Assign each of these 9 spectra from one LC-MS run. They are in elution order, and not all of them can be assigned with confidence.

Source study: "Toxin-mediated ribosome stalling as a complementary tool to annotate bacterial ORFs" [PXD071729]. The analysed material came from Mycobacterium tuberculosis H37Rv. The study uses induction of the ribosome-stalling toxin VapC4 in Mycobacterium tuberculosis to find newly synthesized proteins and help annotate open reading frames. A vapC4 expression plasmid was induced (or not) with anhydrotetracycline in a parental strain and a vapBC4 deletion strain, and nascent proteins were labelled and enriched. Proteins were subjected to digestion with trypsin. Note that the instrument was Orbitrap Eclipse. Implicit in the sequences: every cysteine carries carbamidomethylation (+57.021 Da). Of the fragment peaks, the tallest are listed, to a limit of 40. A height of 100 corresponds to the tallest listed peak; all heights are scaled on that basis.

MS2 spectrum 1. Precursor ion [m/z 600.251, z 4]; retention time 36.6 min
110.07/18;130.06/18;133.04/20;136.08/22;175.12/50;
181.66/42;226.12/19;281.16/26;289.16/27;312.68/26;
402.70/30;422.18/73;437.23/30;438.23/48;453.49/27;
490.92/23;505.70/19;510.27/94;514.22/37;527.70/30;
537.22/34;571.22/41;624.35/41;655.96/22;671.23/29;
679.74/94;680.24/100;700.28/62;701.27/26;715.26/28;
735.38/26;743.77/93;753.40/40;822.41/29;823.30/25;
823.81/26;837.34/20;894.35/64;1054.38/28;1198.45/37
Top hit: ELREPQSAGACGSCGHYDSCR as its M+1 isotope
Confidence in the match: 99%
Competing matches: none
PTMs: only the fixed ones; Bond coverage: 13 of 20; Stretches of unproven order: E1-Q6, S7-A8, S19-C20
Peak assignments:
| m/z | ion |
|---|---|
| 110.07 | immonium H |
| 133.04 | immonium C(cam) |
| 136.08 | immonium Y |
| 175.12 | y1 |
| 226.12 | int. PQ |
| 422.18 | y3 |
| 453.49 | y11(3+) |
| 510.27 | b4-18 |
| 527.70 | y8(2+) |
| 537.22 | y4 |
| 571.22 | y9(2+) |
| 671.23 | y11-17(2+) |
| 679.74 | y11(2+) |
| 680.24 | y11(2+)+i |
| 700.28 | y5 |
| 715.26 | y12(2+) |
| 735.38 | b6-18 |
| 743.77 | y13(2+) |
| 753.40 | b6 |
| 822.41 | b7-18 |
| 837.34 | y6 |
| 894.35 | y7 |
| 1054.38 | y8 |
| 1198.45 | y10 |

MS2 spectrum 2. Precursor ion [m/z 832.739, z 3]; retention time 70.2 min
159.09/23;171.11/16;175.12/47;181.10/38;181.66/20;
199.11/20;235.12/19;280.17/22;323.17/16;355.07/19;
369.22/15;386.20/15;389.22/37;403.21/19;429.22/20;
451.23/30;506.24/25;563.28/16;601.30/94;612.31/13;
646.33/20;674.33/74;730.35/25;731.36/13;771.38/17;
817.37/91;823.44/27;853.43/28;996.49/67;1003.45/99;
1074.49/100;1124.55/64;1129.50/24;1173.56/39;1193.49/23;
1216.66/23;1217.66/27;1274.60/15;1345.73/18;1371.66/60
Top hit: AAEPHPAPPQQPTVAWSEPDVDR as its M+1 isotope
Confidence in the match: 99%
Competing matches: none
PTMs: none; Bond coverage: 14 of 22; Stretches of unproven order: A1-H5, P6-A7, P9-Q10, P19-D20, V21-D22
Peak assignments:
| m/z | ion |
|---|---|
| 159.09 | immonium W |
| 171.11 | int. VA |
| 175.12 | y1 |
| 181.10 | int. PT-18 |
| 199.11 | int. PT |
| 235.12 | int. PH |
| 323.17 | int. PPQ |
| 369.22 | int. PTVA |
| 386.20 | b8(2+) |
| 389.22 | y3 |
| 403.21 | int. PHPA |
| 451.23 | int. PPQQ |
| 506.24 | b5 |
| 601.30 | y5 |
| 646.33 | a7 |
| 674.33 | b7 |
| 730.35 | y6 |
| 771.38 | b8 |
| 817.37 | y7 |
| 996.49 | b10 |
| 1003.45 | y8 |
| 1074.49 | y9 |
| 1124.55 | b11 |
| 1173.56 | y10 |
| 1274.60 | y11 |
| 1371.66 | y12 |

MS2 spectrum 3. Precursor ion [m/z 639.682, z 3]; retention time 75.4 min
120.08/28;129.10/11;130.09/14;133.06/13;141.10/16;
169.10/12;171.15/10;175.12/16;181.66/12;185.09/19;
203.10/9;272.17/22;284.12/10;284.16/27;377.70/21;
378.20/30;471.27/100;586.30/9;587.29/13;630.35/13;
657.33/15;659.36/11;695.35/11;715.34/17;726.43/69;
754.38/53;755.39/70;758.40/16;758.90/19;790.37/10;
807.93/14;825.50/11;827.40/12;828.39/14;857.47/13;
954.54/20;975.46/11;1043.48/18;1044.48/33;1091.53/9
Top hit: TTVVFNDGKEVPANLVGR as its M+1 isotope
Confidence in the match: 90%
Competing matches: none
PTMs: none; Bond coverage: 7 of 17; Stretches of unproven order: F5-K9, P12-G17
Peak assignments:
| m/z | ion |
|---|---|
| 120.08 | immonium F |
| 175.12 | y1 |
| 185.09 | b2-18 |
| 203.10 | b2 |
| 284.16 | b3-18 |
| 587.29 | b11-17(2+) |
| 726.43 | y7 |
| 758.40 | y14(2+) |
| 758.90 | y14(2+)+i |
| 807.93 | y15(2+) |
| 825.50 | y8 |
| 857.47 | y16(2+) |
| 954.54 | y9 |
| 1091.53 | b10 |

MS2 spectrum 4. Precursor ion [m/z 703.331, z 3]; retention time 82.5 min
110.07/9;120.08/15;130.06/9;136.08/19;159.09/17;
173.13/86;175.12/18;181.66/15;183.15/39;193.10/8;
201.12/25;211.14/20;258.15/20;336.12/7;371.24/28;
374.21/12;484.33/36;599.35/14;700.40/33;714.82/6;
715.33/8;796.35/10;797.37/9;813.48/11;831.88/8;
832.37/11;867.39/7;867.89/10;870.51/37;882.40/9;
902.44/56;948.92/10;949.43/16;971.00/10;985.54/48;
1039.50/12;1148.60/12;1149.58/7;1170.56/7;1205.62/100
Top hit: PLYAAYGSNMHPEQMLER as its M+1 isotope
Confidence in the match: 99%
Competing matches: none
PTMs: none; Bond coverage: 9 of 17; Stretches of unproven order: P1-L2, G7-N9, P12-E17
Peak assignments:
| m/z | ion |
|---|---|
| 110.07 | immonium H |
| 136.08 | immonium Y |
| 175.12 | y1 |
| 183.15 | a2 |
| 211.14 | b2 |
| 374.21 | b3 |
| 714.82 | y12(2+) |
| 715.33 | y12(2+)+i |
| 796.35 | y13(2+) |
| 831.88 | y14(2+) |
| 867.39 | y15(2+) |
| 867.89 | y15(2+)+i |
| 902.44 | y7 |
| 948.92 | y16(2+) |
| 949.43 | y16(2+)+i |
| 1039.50 | y8 |
| 1170.56 | y9 |

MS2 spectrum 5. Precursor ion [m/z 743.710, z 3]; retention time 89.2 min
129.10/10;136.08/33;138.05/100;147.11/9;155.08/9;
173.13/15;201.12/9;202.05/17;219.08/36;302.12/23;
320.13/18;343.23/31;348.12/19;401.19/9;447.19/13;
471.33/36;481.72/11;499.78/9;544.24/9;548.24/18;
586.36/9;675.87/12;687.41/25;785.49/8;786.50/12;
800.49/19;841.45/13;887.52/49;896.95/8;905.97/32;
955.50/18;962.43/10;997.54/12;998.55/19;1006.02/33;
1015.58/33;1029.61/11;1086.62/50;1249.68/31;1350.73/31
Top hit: AM(+15.99)TVEW(+31.99)ITYAQSLTDKPVK
Confidence in the match: 90%
Competing matches: none
PTMs: oxidation on M2 and dioxidation on W6; Bond coverage: 15 of 18; Stretches of unproven order: A1-M2, W6-I7, P17-V18
Peak assignments:
| m/z | ion |
|---|---|
| 129.10 | y1-18 |
| 136.08 | immonium Y |
| 147.11 | y1 |
| 155.08 | b2-64 |
| 173.13 | int. TV-28 |
| 201.12 | int. TV |
| 219.08 | b2 |
| 302.12 | b3-18 |
| 320.13 | b3 |
| 343.23 | y3 |
| 348.12 | int. EW(+31.99) |
| 401.19 | b4-18 |
| 447.19 | int. VEW(+31.99) |
| 471.33 | y4 |
| 499.78 | y9-17(2+) |
| 548.24 | b5 |
| 586.36 | y5 |
| 675.87 | y12(2+) |
| 687.41 | y6 |
| 800.49 | y7 |
| 841.45 | y14(2+) |
| 887.52 | y8 |
| 896.95 | y15-18(2+) |
| 905.97 | y15(2+) |
| 955.50 | y16(2+) |
| 962.43 | b8-18 |
| 998.55 | y9-17 |
| 1006.02 | y17(2+) |
| 1015.58 | y9 |
| 1086.62 | y10 |
| 1249.68 | y11 |
| 1350.73 | y12 |

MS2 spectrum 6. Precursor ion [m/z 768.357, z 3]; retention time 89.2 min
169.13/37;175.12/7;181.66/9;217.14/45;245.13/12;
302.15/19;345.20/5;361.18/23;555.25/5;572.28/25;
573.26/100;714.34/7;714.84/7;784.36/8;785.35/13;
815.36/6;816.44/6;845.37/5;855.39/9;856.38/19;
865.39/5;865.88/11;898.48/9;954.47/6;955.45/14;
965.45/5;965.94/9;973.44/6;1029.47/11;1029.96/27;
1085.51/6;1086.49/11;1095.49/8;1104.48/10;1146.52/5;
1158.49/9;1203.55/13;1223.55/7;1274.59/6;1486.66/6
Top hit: IMGASITSDGFHMVAPDPN(+0.98)GER
Confidence in the match: 98%
Competing matches: none
PTMs: deamidation on N19; Bond coverage: 14 of 21; Stretches of unproven order: S5-I6, S8-F11, P16-D17, P18-N19, G20-E21
Peak assignments:
| m/z | ion |
|---|---|
| 175.12 | y1 |
| 217.14 | a2 |
| 245.13 | b2 |
| 302.15 | b3 |
| 361.18 | y3 |
| 555.25 | y5-18 |
| 573.26 | y5 |
| 785.35 | y7 |
| 815.36 | y15(2+) |
| 856.38 | y8 |
| 865.88 | y16(2+) |
| 955.45 | y9 |
| 965.94 | y18(2+) |
| 1029.96 | y20(2+) |
| 1086.49 | y10 |
| 1095.49 | y21(2+) |
| 1223.55 | y11 |

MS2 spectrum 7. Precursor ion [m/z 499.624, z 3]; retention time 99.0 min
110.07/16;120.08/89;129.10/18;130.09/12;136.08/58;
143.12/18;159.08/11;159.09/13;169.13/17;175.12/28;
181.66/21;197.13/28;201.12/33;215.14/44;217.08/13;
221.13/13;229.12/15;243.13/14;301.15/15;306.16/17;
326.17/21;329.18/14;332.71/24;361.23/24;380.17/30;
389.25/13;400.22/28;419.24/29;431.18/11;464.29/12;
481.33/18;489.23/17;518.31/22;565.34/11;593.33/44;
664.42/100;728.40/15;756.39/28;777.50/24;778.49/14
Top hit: ELFTDILPAHIVK as its M+1 isotope
Confidence in the match: 55%
Competing matches: none
Peak assignments:
| m/z | ion |
|---|---|
| 110.07 | immonium H |
| 120.08 | immonium F |
| 129.10 | y1-18 |
| 130.09 | y1-17 |
| 215.14 | a2 |
| 243.13 | b2 |
| 306.16 | int. PAH |
| 332.71 | y6(2+) |
| 389.25 | y7(2+) |
| 419.24 | int. LPAH |
| 518.31 | int. PAHIV |
| 664.42 | y6 |
| 777.50 | y7 |

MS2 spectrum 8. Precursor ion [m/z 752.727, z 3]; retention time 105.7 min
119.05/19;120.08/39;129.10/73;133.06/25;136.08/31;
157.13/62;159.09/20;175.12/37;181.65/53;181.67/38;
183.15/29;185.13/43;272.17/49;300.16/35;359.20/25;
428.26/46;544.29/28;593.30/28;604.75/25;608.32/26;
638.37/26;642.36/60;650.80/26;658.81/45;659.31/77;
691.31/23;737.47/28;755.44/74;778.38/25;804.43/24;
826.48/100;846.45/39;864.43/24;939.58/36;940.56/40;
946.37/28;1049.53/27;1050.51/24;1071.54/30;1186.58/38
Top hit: HTQLQTSFGANMLAIVDGVPR as its M+1 isotope
Confidence in the match: 90%
Competing matches: none
PTMs: none; Bond coverage: 9 of 20; Stretches of unproven order: H1-Q5, T6-A10, N11-M12, V16-D17, G18-V19
Peak assignments:
| m/z | ion |
|---|---|
| 120.08 | immonium F |
| 175.12 | y1 |
| 272.17 | y2 |
| 428.26 | y4 |
| 608.32 | b5 |
| 642.36 | y6 |
| 658.81 | b12(2+) |
| 659.31 | b12(2+)+i |
| 755.44 | y7 |
| 778.38 | b7-18 |
| 826.48 | y8 |
| 939.58 | y9 |
| 1071.54 | b10 |

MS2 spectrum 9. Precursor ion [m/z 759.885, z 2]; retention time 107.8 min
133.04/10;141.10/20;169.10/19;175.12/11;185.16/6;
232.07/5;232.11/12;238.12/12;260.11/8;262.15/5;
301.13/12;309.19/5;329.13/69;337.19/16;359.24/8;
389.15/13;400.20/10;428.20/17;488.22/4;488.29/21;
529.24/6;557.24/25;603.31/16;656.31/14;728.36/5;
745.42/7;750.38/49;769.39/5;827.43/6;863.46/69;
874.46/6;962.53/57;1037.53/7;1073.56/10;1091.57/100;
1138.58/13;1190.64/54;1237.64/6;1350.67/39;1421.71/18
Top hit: PACVEVLFDELAR
Confidence in the match: 99%
Competing matches: none
PTMs: only the fixed ones; Bond coverage: 11 of 12; Stretches of unproven order: L11-A12
Peak assignments:
| m/z | ion |
|---|---|
| 133.04 | immonium C(cam) |
| 141.10 | a2 |
| 169.10 | b2 |
| 175.12 | y1 |
| 232.07 | int. AC |
| 232.11 | int. CV-28 |
| 260.11 | int. CV |
| 301.13 | a3 |
| 329.13 | b3 |
| 359.24 | y3 |
| 389.15 | int. CVE |
| 400.20 | a4 |
| 428.20 | b4 |
| 488.22 | int. CVEV |
| 488.29 | y4 |
| 529.24 | a5 |
| 557.24 | b5 |
| 603.31 | y5 |
| 656.31 | b6 |
| 750.38 | y6 |
| 769.39 | b7 |
| 863.46 | y7 |
| 962.53 | y8 |
| 1073.56 | y9-18 |
| 1091.57 | y9 |
| 1190.64 | y10 |
| 1350.67 | y11 |
| 1421.71 | y12 |